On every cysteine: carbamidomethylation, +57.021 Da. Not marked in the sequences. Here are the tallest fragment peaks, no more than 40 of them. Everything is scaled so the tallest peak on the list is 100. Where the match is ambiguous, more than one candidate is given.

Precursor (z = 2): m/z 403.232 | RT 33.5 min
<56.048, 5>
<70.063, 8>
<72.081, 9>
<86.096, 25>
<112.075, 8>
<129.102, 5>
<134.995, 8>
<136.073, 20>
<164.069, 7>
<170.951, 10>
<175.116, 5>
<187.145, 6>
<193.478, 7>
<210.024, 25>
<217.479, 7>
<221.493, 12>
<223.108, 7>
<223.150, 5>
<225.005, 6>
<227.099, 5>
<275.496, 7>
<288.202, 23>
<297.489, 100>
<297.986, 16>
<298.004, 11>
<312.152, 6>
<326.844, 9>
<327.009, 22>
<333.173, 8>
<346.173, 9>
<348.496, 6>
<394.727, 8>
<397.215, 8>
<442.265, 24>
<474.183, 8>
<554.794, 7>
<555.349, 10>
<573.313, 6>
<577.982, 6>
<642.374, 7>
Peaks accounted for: [(442.27, "y4"), (555.35, "y5 +I"), (642.37, "y6 +S"), (129.10, "y1-H2O"), (346.17, "b3-H2O"), (223.11, "a2"), (70.06, "imm. P"), (86.10, "imm. L/I"), (136.07, "imm. Y")]
Top candidate: YSIPTPK
Conf.: 90%
Modified residues: none
Molecular formula: C38H60N8O11
Backbone bonds with an ion: 3 of 6
Observed mass: 804.449 Da
Stretches of unproven order: P4-K7

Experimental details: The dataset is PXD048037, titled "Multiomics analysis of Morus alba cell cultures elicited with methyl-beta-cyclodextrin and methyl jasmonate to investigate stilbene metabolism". This sample is of Morus alba origin. Recorded for this sample: material: suspension culture cells; extract: total protein, phenol extraction, tryptic digest; time: 24 h. Proteolysis was carried out with trypsin. For these measurements the instrument was 6550 iFunnel Q-TOF LC/MS and fragmentation was done by CID.